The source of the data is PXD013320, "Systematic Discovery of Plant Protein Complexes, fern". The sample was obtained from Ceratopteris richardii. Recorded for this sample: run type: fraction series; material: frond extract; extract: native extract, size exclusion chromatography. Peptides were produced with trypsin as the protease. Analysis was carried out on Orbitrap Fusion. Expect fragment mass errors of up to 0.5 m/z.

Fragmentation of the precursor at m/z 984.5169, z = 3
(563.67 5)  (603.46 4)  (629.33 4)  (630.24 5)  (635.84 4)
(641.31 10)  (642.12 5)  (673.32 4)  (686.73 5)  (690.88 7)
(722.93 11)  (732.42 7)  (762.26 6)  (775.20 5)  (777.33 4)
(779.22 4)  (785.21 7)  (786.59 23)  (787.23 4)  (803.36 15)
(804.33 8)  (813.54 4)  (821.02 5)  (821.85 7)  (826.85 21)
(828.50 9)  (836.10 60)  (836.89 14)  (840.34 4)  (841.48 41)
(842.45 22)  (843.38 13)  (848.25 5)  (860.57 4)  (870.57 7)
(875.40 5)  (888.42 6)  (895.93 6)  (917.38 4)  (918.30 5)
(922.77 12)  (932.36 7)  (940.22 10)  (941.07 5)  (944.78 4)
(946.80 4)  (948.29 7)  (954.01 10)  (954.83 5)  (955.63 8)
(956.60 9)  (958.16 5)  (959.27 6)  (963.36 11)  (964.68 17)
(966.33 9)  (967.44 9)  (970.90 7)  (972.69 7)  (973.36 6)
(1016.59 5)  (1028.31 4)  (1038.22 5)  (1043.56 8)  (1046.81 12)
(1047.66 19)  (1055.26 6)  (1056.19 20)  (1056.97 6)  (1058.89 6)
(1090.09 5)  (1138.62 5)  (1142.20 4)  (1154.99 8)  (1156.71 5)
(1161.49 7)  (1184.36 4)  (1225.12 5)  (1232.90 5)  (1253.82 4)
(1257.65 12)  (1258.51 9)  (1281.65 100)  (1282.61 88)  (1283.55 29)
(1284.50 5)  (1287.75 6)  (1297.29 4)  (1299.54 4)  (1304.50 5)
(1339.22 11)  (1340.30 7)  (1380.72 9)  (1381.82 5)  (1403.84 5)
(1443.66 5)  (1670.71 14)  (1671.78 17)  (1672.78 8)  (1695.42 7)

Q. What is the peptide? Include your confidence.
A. KGADSVEGVEATLWQVPETLPEQVLQK
Assignment confidence: 99%
Could also be: -

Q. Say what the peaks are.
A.
1281.65 → y(11)+
836.10 → b(16)++
841.48 → y(7)+
786.59 → b(15)++
842.45 → y(7)+ iso1
826.85 → b(16)-H2O++
1056.19 → b(20)++
1671.78 → b(16)+ iso1
1670.71 → b(16)+
1257.65 → b(13)+
1339.22 → b(25)++ or y(24)-H2O++
641.31 → y(11)++
1258.51 → b(13)+ iso1
1380.72 → y(12)+
1043.56 → b(11)+
1381.82 → y(12)+ iso1
1443.66 → b(14)+
629.33 → b(13)++